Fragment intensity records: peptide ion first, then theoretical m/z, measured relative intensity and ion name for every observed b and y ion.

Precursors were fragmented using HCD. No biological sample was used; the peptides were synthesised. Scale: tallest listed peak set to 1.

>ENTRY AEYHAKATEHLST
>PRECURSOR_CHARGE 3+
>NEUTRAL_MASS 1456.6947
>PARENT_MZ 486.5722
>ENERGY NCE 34
# Ion m/z	RA	Annotation
120.07	0.56	y1
201.09	0.68	b2
207.10	0.48	y2
251.11	0.01	b4^2
320.18	0.06	y3
344.17	0.01	y6^2
350.67	0.02	b6^2
364.15	0.02	b3
379.69	0.03	y7^2
386.19	0.03	b7^2
443.74	0.02	y8^2
457.24	0.14	y4
479.25	0.11	y9^2
501.21	0.24	b4
547.78	0.26	y10^2
569.77	1.00	b10^2
572.25	0.13	b5
586.28	0.04	y5
626.31	0.14	b11^2
629.31	0.22	y11^2
669.83	0.04	b12^2
687.33	0.06	y6
693.84	0.07	y12^2
700.34	0.05	b6
758.37	0.10	y7
771.38	0.02	b7
886.46	0.07	y8
957.50	0.14	y9
1001.47	0.03	b9
1094.56	0.01	y10
1138.53	0.02	b10

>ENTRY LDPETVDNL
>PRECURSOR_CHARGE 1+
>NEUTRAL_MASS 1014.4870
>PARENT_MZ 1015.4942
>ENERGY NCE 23
# Ion m/z	RA	Annotation
246.14	0.01	y2
326.17	0.01	b3
361.17	0.02	y3
455.21	0.05	b4
460.24	0.03	y4
556.26	0.17	b5
561.29	0.14	y5
655.33	0.58	b6
690.33	0.01	y6
770.36	0.29	b7
787.38	1.00	y7
884.40	0.26	b8
902.41	0.04	y8

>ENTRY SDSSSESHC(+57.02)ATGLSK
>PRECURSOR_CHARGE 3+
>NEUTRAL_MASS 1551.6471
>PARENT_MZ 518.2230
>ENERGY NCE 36
# Ion m/z	RA	Annotation
147.11	0.43	y1
203.07	1.00	b2
234.14	0.95	y2
290.10	0.09	b3
404.25	0.33	y4
437.22	0.34	y8^2
480.73	0.34	y9^2
505.30	0.24	y5
545.25	0.13	y10^2
576.34	0.20	y6
588.77	0.37	y11^2
632.29	0.34	y12^2
675.80	0.46	y13^2
736.37	0.68	y7
873.42	0.32	y8
960.46	0.25	y9

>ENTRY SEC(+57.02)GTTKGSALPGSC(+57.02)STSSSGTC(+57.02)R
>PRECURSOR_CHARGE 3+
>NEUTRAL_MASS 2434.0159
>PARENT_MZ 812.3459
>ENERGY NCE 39
# Ion m/z	RA	Annotation
175.12	0.39	y1
217.08	0.18	b2
335.15	0.14	y2
377.11	0.12	b3
436.20	0.10	y3
493.22	0.21	y4
580.25	0.53	y5
667.28	0.45	y6
672.27	0.27	y13^2
747.32	0.12	b15^2
754.31	1.00	y7
821.35	0.11	b8
855.36	0.79	y8
908.38	0.19	b9
942.39	0.76	y9
979.41	0.27	b10
1092.50	0.12	b11
1102.43	0.37	y10
1189.46	0.22	y11
1246.48	0.50	y12
1343.53	0.53	y13

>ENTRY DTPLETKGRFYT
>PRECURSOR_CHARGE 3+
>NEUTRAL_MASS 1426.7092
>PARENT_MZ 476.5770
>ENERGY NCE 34
# Ion m/z	RA	Annotation
120.07	0.45	y1
217.08	0.49	b2
283.13	0.04	y2
386.21	0.07	y6^2
427.22	0.01	b4
436.73	0.24	y7^2
501.26	0.21	y8^2
557.80	0.50	y9^2
586.30	0.03	y4
606.32	1.00	y10^2
643.32	0.30	y5
771.41	0.13	y6
872.46	0.22	y7
1001.51	0.24	y8
1114.59	0.07	y9

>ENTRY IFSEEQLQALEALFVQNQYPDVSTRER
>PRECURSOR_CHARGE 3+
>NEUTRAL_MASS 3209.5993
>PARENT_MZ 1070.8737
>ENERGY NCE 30
# Ion m/z	RA	Annotation
175.12	0.09	y1
261.16	0.61	b2
304.16	0.02	y2
324.67	0.03	y5^2
348.19	0.23	b3
374.21	0.11	y6^2
431.72	0.01	y7^2
477.23	0.09	b4
480.25	0.27	y8^2
561.78	0.10	y9^2
606.28	0.11	b5
625.81	0.02	y10^2
648.34	0.03	y5
682.83	0.08	y11^2
734.34	0.25	b6
746.86	0.16	y12^2
747.41	0.25	y6
796.39	0.11	y13^2
847.42	0.13	b7
869.93	0.19	y14^2
926.47	0.12	y15^2
959.49	0.03	y8
961.99	0.29	y16^2
975.48	0.05	b8
1026.51	0.36	y17^2
1046.52	0.05	b9
1083.05	0.47	y18^2
1118.57	0.77	y19^2
1159.60	0.02	b10
1182.60	1.00	y20^2
1239.14	0.69	y21^2
1303.17	0.40	y22^2
1359.68	0.07	b12
1367.69	0.35	y23^2
1432.21	0.16	y24^2
1475.73	0.70	y25^2
1549.26	0.06	y26^2

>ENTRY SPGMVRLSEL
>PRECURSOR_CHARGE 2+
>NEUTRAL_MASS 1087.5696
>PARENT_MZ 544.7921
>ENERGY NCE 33
# Ion m/z	RA	Annotation
132.10	0.09	y1
185.09	0.16	b2
242.11	0.16	b3
261.14	0.02	y2
314.67	0.01	b6^2
348.18	0.01	y3
371.21	0.03	b7^2
373.15	0.03	b4
414.72	0.01	b8^2
424.24	0.01	y7^2
461.26	0.01	y4
472.22	0.01	b5
479.24	0.04	b9^2
501.28	0.57	y9^2
617.36	0.12	y5
628.32	0.03	b6
716.43	0.30	y6
741.41	0.05	b7
828.44	0.06	b8
847.47	0.21	y7
904.49	1.00	y8
957.48	0.10	b9
1001.54	0.06	y9

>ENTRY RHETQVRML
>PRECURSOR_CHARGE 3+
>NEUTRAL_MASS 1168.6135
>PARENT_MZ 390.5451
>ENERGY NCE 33
# Ion m/z	RA	Annotation
132.10	0.17	y1
147.59	0.45	b2^2
212.11	0.35	b3^2
262.63	0.17	b4^2
263.14	0.08	y2
294.17	1.00	b2
326.66	0.06	b5^2
419.24	0.35	y3
423.21	0.29	b3
454.25	0.09	b7^2
518.31	0.68	y4
524.26	0.13	b4
646.37	0.63	y5
652.32	0.05	b5
747.42	0.21	y6
876.46	0.05	y7

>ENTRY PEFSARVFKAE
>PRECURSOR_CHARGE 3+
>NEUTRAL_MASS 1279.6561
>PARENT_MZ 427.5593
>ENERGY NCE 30
# Ion m/z	RA	Annotation
148.06	0.61	y1
219.10	0.55	y2
227.10	0.51	b2
344.67	0.06	b6^2
347.19	0.15	y3
374.17	0.05	b3
375.22	0.01	y6^2
394.21	0.07	b7^2
410.74	0.03	y7^2
454.25	0.56	y8^2
461.20	0.02	b4
467.74	0.07	b8^2
494.26	0.06	y4
527.79	1.00	y9^2
531.79	0.07	b9^2
567.31	0.10	b10^2
592.31	0.71	y10^2
688.34	0.01	b6
749.43	0.02	y6
787.41	0.03	b7
907.50	0.25	y8
934.48	0.03	b8
1054.57	0.03	y9

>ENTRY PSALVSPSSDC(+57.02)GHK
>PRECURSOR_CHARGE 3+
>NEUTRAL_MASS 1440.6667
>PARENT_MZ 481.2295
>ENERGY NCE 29
# Ion m/z	RA	Annotation
147.11	0.14	y1
185.09	0.26	b2
251.12	0.08	y4^2
256.13	0.23	b3
284.17	0.04	y2
352.15	0.09	y6^2
369.21	0.44	b4
444.19	1.00	y8^2
468.28	0.31	b5
487.70	0.37	y9^2
501.22	0.21	y4
555.31	0.32	b6
593.78	0.05	y11^2
616.25	0.15	y5
629.30	0.17	y12^2
672.81	0.17	y13^2
703.28	0.37	y6
790.31	0.43	y7
887.37	0.48	y8
974.40	0.25	y9